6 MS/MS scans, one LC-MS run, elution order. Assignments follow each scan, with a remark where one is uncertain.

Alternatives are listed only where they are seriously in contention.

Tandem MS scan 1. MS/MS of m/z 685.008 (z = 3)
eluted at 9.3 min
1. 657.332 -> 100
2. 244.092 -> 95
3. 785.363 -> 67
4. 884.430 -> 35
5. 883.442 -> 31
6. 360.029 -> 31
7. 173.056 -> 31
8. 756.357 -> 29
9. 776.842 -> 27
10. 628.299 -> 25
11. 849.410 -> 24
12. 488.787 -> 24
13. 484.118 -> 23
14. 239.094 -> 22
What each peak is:
* 173.056 = b2
* 244.092 = b3
* 756.357 = y12²⁺
* 883.442 = y7
Proposed peptides:
- DGALKGEQDKQQSNEHLR (prob. 0.60)

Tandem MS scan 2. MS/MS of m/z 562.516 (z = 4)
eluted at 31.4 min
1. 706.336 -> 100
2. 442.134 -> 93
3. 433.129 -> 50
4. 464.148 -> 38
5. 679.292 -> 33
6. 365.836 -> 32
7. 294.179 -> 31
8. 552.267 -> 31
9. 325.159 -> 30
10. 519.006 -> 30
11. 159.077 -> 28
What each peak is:
* 159.077 = b2
* 294.179 = y2
* 325.159 = y5²⁺
* 552.267 = y4
* 679.292 = b12²⁺
* 706.336 = y6
Proposed peptides:
- ASFNHFDKDHTGALGPEEFK (prob. 0.90)
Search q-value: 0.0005

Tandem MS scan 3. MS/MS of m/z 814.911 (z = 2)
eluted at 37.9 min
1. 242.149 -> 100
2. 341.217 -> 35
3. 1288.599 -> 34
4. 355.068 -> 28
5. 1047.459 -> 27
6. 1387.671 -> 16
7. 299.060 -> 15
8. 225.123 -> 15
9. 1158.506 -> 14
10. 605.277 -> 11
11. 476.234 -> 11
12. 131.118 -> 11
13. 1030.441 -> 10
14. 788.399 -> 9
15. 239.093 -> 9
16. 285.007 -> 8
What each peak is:
* 225.123 = b2-NH3
* 242.149 = b2
* 341.217 = b3
* 476.234 = y4
* 605.277 = y5
* 1047.459 = y9
* 1288.599 = y11
* 1387.671 = y12
Proposed peptides:
- IQVLQQQADEAEEK (prob. 0.90)
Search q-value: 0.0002

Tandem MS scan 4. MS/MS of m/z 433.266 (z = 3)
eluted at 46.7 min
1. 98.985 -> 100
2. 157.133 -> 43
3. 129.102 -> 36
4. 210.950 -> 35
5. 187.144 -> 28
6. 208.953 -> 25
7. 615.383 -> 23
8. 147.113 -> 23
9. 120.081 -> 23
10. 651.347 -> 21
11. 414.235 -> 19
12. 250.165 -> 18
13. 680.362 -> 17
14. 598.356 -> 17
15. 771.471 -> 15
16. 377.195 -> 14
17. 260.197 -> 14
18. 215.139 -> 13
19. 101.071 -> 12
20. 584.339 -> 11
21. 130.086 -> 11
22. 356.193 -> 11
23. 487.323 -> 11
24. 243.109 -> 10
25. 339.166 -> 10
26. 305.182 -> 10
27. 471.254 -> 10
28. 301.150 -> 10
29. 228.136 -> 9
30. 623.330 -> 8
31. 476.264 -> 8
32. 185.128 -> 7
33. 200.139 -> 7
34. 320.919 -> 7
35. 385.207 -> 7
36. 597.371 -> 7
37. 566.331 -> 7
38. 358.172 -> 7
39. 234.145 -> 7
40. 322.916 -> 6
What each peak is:
* 101.071 = immonium Q
* 129.102 = y1-H2O
* 130.086 = y1-NH3
* 147.113 = y1
* 187.144 = y3²⁺
* 260.197 = y2
* 301.150 = b3
* 356.193 = internal QNI
* 414.235 = b4
* 487.323 = y4
* 566.331 = b6-H2O
* 584.339 = b6
* 598.356 = y5-NH3
* 615.383 = y5
* 771.471 = y7
Proposed peptides:
- GKDLIGVQNILK (prob. 0.50)
- GKDLIGVQNLLK (prob. 0.50)

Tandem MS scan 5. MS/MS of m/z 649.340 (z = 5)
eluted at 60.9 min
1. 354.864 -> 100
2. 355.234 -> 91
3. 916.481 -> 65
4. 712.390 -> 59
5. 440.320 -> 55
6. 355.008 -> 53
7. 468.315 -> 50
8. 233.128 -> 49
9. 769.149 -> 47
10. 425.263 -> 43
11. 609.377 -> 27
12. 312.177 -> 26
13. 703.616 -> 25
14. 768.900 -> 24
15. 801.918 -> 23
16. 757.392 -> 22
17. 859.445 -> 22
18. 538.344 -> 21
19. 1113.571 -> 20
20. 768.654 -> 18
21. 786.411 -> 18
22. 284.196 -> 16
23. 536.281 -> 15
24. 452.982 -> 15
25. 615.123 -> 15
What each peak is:
* 312.177 = y2
* 425.263 = y3
* 538.344 = y4
* 609.377 = y5
* 712.390 = y6
* 757.392 = b7-NH3
* 801.918 = y14²⁺
* 859.445 = y7
* 916.481 = y8
Proposed peptides:
- TAPYKNVNIQNFHISWKDGLGFCALIHR (prob. 0.90)
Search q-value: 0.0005

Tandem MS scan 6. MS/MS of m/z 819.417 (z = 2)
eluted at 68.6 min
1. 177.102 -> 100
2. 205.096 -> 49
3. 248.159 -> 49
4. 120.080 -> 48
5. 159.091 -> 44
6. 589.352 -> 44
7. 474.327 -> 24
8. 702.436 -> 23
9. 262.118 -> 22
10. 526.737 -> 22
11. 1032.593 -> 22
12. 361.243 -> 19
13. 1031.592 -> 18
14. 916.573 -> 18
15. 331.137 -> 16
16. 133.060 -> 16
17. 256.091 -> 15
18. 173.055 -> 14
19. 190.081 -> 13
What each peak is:
* 120.080 = immonium F
* 177.102 = a2
* 205.096 = b2
* 248.159 = y2
* 262.118 = b3
* 361.243 = y3
* 474.327 = y4
* 589.352 = y5
* 702.436 = y6
* 916.573 = y8
* 1031.592 = y9
* 1032.593 = y9+i
Proposed peptides:
- GFGTDEDTIIDIITK (prob. 0.99)
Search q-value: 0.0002

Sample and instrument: Material from Xenopus laevis was analysed. The study asks which phosphatase dephosphorylates Arpp19 at serine 109 to release Xenopus oocytes from prophase arrest in response to progesterone, and identifies PP2A-B55δ. Proteomic analysis by LC-MS/MS was used in support of this work. Proteins trypsin-digested overnight, desalted on ZipTip C18; nanoLC (50 cm PepMap C18, 98 min gradient) on Q Exactive Plus, full scan 70,000 resolution, HCD Top20 data-dependent MS/MS. Cleaved with trypsin. Spectra from Q Exactive Plus.